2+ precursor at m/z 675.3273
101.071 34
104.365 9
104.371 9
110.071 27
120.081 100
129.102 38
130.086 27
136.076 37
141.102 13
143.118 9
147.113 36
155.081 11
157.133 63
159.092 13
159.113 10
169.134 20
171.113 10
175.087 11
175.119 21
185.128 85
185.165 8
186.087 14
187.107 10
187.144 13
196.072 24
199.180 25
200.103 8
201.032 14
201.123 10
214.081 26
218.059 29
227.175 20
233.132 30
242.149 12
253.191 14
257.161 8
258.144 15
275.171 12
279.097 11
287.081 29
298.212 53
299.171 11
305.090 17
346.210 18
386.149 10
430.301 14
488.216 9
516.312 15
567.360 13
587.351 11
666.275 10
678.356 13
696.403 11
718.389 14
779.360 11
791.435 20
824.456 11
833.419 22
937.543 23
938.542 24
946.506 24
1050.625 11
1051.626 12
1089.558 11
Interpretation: GC(+57.02)SVLDMAGLAQK
How sure: 90%
Mods: carbamidomethylation on C2 | Formula: C55H96N16O19S2 | Theoretical neutral mass: 1348.6479 Da | Precursor mass error: -5.8 ppm | Backbone bonds with an ion: 10 of 12 | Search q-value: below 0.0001 | Protein: 2-oxoacid:ferredoxin/flavodoxin oxidoreductase, gamma subunit (L490_4275, A0ABR4RJK6) | Protein positions: 773-785 | Organism: Bordetella bronchiseptica
Peaks accounted for: 147.113 (y1); 275.171 (y2); 346.210 (y3); 516.312 (y5); 587.351 (y6); 718.389 (y7); 833.419 (y8); 946.506 (y9); 218.059 (b2); 305.090 (b3); 129.102 (y1-H2O); 130.086 (y1-NH3); 257.161 (y2-H2O); 258.144 (y2-NH3); 287.081 (b3-H2O); 386.149 (b4-H2O); 242.149 (internal-AGL); 101.071 (Q immonium)
Probable second peptide in the scan: ALLLLQEHGLIK, charge 2, m/z 674.42; its peaks: 185.128 (b2); 298.212 (b3); 430.301 (y4); 567.360 (y5); 696.403 (y6); 824.456 (y7); 937.543 (y8); 1050.625 (y9)

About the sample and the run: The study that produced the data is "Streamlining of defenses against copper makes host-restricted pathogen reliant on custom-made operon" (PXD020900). The sample was prepared from Bordetella bronchiseptica. Recorded for this sample: material: cells; medium: Stainer-Scholte medium. Digestion: trypsin. Mass spectrometer: Q Exactive.